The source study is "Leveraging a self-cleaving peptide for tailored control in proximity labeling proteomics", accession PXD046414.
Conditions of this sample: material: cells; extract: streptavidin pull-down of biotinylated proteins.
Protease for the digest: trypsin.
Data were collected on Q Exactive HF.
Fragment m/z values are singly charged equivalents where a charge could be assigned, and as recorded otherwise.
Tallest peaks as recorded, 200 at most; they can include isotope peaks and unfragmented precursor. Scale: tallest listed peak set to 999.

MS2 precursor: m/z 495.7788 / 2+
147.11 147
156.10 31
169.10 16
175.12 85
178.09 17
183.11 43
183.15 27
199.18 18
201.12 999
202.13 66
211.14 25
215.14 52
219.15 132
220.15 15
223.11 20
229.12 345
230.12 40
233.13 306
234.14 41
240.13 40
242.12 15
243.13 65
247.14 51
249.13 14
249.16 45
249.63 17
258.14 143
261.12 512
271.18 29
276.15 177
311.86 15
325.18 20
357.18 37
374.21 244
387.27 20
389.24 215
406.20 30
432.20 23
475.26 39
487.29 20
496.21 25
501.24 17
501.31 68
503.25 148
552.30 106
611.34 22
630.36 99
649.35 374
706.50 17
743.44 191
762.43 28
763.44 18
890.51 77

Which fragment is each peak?
147.11 (y(1)), 276.15 (y(2)), 389.24 (y(3)), 552.30 (y(4)), 649.35 (y(5)), 325.18 (y(5) 2+), 229.12 (b(2)), 258.14 (y(2)-H2O), 201.12 (a(2)), 183.15 (internal IP-CO), 211.14 (internal IP), 215.14 (internal LE-CO), 233.13 (internal PY-CO), 243.13 (internal LE), 261.12 (internal PY), 374.21 (internal IPY), 406.20 (internal YLE), 487.29 (internal LIPY), 503.25 (internal PYLE), 202.13 (a(2) isotope), 230.12 (b(2) isotope)

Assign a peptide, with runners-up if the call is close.
DLIPYLEK
Estimated confidence: 99%
Other candidates: none found